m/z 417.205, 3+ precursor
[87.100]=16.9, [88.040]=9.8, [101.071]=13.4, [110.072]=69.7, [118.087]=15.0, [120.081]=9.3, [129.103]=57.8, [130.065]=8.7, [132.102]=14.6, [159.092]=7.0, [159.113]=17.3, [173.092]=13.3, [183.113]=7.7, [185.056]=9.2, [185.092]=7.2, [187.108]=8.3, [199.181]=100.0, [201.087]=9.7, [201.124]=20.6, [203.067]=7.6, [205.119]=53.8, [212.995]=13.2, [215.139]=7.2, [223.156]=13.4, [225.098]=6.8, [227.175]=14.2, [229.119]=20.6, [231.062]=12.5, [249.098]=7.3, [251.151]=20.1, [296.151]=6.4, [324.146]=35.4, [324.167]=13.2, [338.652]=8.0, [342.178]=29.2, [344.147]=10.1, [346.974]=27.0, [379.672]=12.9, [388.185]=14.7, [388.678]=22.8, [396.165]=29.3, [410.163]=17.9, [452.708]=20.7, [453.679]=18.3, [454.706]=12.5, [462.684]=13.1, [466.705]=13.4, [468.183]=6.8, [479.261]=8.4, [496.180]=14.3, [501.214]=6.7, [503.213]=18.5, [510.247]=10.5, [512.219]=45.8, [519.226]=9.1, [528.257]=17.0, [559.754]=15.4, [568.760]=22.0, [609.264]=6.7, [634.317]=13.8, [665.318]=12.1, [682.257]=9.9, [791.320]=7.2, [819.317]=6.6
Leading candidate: LLDDQHWHSV
Estimated probability: 0.99
Next best: nothing close
Modifications: none
Chemical formula: C56H80N16O17
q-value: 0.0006
Identified fragments: 199.18 -> a2, 110.07 -> immonium H, 205.12 -> y2, 512.22 -> y8++, 324.15 -> int(HW), 342.18 -> y3, 388.68 -> y6-NH3++, 568.76 -> y9++, 201.12 -> int(LD-CO), 229.12 -> int(LD), 503.21 -> y8-H2O++, 528.26 -> y4, 559.75 -> y9-H2O++, 118.09 -> y1, 388.19 -> y6-H2O++, 496.18 -> int(DDQH), 227.18 -> b2, 101.07 -> immonium Q, 324.17 -> y3-H2O, 454.71 -> y7++, 231.06 -> int(DD), 665.32 -> y5, 510.25 -> y4-H2O, 344.15 -> int(LDD), 88.04 -> immonium D, 187.11 -> y2-H2O, 203.07 -> int(DD-CO), 159.09 -> immonium W, 225.10 -> int(HS), 296.15 -> int(HW-CO)

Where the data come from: The sample was sourced from Homo sapiens. The sample: strain: HAP1; material: cultured cells; extract: HLA class I immunopeptides (W6/32 immunoprecipitation). Undigested sample; no protease applied. MS2 spectra: HCD, acquired on Q Exactive HF.